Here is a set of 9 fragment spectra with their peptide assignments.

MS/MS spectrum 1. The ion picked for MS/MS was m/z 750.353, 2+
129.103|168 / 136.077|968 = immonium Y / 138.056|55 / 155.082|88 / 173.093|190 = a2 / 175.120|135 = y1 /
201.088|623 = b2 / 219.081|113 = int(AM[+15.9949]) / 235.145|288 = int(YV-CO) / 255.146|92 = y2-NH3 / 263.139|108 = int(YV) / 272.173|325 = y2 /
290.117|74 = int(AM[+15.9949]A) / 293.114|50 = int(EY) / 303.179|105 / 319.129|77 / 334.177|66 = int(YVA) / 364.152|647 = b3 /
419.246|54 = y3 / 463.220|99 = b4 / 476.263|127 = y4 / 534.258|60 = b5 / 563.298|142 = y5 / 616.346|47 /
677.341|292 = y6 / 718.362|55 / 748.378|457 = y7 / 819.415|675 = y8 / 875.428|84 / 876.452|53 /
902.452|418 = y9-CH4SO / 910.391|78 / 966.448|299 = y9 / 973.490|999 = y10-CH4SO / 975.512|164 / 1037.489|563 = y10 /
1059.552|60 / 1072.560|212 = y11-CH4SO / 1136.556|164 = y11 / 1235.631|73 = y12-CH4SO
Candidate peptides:
* AEYVAM[+15.9949]AANSGFPR, 99%
Molecular formula: C65H98N18O21S | Protein: Indole glucosinolate O-methyltransferase 5 (IGMT5, Q9SRD4) | Measured neutral mass: 1498.691 Da | Residues the ladder does not order: A1-E2

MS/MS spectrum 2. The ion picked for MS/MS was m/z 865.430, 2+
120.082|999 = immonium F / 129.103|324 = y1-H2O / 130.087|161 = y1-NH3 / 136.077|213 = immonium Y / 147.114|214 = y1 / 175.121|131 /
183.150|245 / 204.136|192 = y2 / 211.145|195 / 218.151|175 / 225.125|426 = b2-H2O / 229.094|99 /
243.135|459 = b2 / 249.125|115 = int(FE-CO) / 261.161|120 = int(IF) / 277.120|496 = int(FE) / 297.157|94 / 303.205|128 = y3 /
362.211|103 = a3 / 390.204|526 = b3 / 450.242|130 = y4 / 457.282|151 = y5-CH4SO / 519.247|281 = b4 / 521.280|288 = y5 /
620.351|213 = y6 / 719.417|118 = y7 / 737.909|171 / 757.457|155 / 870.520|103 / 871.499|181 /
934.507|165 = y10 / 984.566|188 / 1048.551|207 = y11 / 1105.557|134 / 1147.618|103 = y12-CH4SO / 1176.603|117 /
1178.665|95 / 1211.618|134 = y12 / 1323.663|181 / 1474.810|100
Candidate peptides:
* [+42.0106]-SIFEYNGSAVVAM[+15.9949]VGK, 99%
Molecular formula: C77H120N18O25S | Measured neutral mass: 1728.845 Da | Residues the ladder does not order: S1-I2, G7-A9

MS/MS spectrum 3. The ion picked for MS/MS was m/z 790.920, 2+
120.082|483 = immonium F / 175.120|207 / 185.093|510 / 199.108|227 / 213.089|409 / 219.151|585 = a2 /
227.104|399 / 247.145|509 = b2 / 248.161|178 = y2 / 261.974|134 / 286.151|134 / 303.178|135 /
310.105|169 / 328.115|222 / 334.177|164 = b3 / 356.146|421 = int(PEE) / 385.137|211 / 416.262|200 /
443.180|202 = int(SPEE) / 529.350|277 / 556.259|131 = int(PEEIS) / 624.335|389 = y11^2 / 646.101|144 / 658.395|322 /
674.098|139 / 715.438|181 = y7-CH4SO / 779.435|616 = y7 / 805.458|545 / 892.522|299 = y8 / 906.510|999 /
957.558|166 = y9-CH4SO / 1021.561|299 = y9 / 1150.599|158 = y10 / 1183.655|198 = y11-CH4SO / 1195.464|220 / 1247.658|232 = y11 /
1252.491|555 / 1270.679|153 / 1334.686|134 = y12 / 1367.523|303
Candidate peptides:
* VFSPEEISAM[+15.9949]ILTK, 99%
Molecular formula: C71H117N15O23S | Measured neutral mass: 1579.825 Da | Residues the ladder does not order: V1-F2, S8-L12, T13-K14

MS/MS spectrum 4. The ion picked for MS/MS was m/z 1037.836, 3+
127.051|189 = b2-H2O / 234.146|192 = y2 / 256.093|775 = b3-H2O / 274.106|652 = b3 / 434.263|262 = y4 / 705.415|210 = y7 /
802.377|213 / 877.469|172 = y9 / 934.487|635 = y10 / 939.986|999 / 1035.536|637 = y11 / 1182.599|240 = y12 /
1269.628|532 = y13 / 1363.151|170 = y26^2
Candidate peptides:
* GSEIGDFLTMHPAVNC[+57.0215]ISFTGGDTGISISK, 90%
Molecular formula: C134H211N35O46S2 | Measured neutral mass: 3110.486 Da | Residues the ladder does not order: G1-E3, G5-I17, G22-D23, T24-I26, S27-I28, S29-K30

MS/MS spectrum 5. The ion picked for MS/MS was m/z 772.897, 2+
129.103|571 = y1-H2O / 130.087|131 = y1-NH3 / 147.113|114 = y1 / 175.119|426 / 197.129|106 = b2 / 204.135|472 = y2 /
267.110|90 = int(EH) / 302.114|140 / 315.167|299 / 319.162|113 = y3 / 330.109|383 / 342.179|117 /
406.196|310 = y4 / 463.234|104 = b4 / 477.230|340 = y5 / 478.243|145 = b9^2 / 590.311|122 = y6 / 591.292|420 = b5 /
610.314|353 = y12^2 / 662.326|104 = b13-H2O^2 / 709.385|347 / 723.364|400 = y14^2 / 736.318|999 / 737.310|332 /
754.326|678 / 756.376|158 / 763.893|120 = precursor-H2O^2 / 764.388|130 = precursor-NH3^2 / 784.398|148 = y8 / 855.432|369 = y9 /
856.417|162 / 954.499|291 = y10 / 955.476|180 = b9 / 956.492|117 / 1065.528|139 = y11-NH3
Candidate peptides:
* VPEHQVAGHIASDGK, 99%
Molecular formula: C66H105N21O22 | Measured neutral mass: 1543.779 Da | Residues the ladder does not order: G8-H9

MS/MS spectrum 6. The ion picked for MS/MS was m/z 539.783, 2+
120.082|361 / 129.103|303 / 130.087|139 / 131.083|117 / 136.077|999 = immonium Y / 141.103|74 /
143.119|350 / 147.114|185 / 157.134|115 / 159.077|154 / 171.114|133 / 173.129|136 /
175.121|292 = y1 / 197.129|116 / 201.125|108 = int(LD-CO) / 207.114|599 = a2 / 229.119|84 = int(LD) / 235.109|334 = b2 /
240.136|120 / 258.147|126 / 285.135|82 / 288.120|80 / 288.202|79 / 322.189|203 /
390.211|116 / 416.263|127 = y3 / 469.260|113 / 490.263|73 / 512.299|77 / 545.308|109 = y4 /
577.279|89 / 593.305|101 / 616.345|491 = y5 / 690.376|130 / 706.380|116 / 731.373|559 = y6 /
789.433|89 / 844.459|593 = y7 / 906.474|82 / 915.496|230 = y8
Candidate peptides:
* YALDAEIQR, 99%
Molecular formula: C47H75N13O16 | Measured neutral mass: 1077.551 Da | Residues the ladder does not order: I7-Q8

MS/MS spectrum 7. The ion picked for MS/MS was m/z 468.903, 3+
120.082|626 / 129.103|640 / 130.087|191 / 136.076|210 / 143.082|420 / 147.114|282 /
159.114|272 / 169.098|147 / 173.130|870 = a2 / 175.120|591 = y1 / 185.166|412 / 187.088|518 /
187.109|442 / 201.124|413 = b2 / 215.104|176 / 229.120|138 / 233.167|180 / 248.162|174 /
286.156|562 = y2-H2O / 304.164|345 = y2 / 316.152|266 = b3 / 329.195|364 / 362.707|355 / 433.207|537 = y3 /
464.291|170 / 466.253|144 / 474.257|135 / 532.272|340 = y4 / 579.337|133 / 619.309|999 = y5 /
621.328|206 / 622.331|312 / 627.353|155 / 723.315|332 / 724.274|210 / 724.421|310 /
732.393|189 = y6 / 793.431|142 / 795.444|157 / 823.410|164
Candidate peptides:
* TVDVEELSVEER, 99%
Molecular formula: C58H97N15O25 | Protein: 14-3-3-like protein GF14 psi (GRF3, P42644) | Measured neutral mass: 1403.687 Da | Residues the ladder does not order: T1-V2, V4-E6

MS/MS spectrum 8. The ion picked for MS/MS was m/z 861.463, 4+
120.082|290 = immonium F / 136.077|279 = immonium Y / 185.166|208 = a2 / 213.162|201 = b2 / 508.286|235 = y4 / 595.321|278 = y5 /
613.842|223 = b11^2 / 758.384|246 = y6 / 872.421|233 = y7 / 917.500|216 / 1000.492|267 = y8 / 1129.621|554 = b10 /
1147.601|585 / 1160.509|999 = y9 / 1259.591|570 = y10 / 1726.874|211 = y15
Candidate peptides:
* VLIDNIKDFAPIIYTPTVGLVC[+57.0215]QNYSGLYR, 90%
Molecular formula: C159H248N38O45S | Measured neutral mass: 3441.823 Da | Residues the ladder does not order: V1-L2, I3-A10, I12-T15, P16-L20, G27-R30

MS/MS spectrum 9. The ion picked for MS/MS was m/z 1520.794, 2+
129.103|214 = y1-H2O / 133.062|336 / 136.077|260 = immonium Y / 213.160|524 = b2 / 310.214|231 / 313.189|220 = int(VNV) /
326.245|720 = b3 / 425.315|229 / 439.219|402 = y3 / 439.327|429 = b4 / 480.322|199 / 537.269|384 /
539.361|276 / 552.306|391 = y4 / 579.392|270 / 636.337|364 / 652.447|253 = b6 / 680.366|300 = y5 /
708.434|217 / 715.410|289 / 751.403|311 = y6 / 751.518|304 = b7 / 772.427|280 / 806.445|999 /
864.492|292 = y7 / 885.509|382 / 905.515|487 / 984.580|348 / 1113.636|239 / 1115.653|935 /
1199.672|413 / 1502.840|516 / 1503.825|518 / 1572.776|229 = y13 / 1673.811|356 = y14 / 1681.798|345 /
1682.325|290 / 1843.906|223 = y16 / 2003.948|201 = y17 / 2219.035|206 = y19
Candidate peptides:
* VLLIVNVASQC[+57.0215]GLTNSNYTELAQLYEK, 99%
Molecular formula: C134H218N34O44S | Measured neutral mass: 3039.573 Da | Residues the ladder does not order: V1-L2, V5-N6, S9-Q10, G12-L13, N15-E20, Y25-K27

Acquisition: Organism(s): Arabidopsis thaliana. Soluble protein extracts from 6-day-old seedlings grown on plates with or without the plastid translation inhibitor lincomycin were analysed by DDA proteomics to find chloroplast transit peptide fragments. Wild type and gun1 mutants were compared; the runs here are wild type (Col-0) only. Cleaved with trypsin. Instrument | Q Exactive.